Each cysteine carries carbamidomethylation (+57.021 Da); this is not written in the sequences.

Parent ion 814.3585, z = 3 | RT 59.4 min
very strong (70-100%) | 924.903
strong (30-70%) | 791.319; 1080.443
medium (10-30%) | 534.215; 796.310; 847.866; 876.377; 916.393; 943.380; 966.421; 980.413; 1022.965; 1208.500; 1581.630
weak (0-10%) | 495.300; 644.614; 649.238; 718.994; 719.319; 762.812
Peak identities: y4 = 534.215, y5 +D = 649.238, y6 +F = 796.310, y7 +F = 943.380, y8 +H = 1080.443, y9 +Q = 1208.500, y12++ +GMQ = 762.812, y13 +G = 1581.630, y13++ = 791.319, y14++ +I = 847.866, y15++ +G = 876.377, y16++ +P = 924.903, y16-NH3++ = 916.393, y17-H3PO4++ = 966.421, y18-H3PO4++ = 1022.965
Assignment: GLQLT(+79.97)PGIGGMQQHFFDDEDR
How sure: 0.99
Monoisotopic mass: 2440.0519 Da
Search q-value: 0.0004
From protein: Nucleoprotein TPR (TPR, P12270)
Protein positions: 2112-2132
Protein's organism: Homo sapiens
Precursor neutral mass: 2440.054 Da

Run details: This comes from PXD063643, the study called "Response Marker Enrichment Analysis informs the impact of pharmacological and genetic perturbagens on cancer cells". organism=Homo sapiens. This study builds and validates an enrichment method, Response Marker Enrichment Analysis, for inferring the effects of drugs on cancer cells from proteomics data. In this phosphoproteomics set, three acute myeloid leukaemia cell lines (P31/FUJ, MV4-11, HL-60) were treated with cytarabine for 2, 6 or 24 hours or left as controls, in triplicate, to build compound activity marker signatures. Conditions of this sample: strain: MV4-11; material: acute myeloid leukaemia cell line cells; health: acute myeloid leukaemia; treatment: cytarabine; dose: 2 µM; time: 2 h; extract: phosphopeptide enrichment (TiO2). Digestion enzyme: trypsin. Measured on Q Exactive.